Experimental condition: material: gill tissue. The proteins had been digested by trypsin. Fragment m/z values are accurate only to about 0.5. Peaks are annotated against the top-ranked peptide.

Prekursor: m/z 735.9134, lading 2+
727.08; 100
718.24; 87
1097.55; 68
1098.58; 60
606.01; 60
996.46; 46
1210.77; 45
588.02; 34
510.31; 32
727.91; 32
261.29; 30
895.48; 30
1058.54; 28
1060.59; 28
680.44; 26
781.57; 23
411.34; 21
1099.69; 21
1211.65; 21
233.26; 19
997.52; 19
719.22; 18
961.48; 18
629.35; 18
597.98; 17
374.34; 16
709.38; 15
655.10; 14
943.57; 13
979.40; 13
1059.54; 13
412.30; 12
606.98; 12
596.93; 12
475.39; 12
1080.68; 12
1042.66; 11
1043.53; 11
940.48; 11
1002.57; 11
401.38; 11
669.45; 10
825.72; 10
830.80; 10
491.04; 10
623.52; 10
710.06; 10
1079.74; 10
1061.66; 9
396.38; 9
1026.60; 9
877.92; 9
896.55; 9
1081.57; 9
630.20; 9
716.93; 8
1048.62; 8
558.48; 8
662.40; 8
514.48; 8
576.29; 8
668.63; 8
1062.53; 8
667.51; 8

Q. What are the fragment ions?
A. 411.34 (y3 +TYK), 510.31 (y4 +V), 623.52 (y5 +I), 680.44 (y6 +G), 781.57 (y7 +T), 895.48 (y8 +N), 996.46 (y9 +T), 1097.55 (y10 +T), 1210.77 (y11 +I), 606.01 (y11++), 261.29 (b2 +FL), 374.34 (b3 +I), 475.39 (b4 +T), 576.29 (b5 +T), 961.48 (b9), 1060.59 (b10 +V), 558.48 (b5-H2O), 943.57 (b9-H2O), 1042.66 (b10-H2O), 1043.53 (b10-NH3), 233.26 (a2), 727.08 (p-H2O++), 896.55 (y8 13C), 997.52 (y9 13C), 1061.66 (b10 13C), 1211.65 (y11 13C)

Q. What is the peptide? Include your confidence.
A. FLITTNTGIVTYK 0.99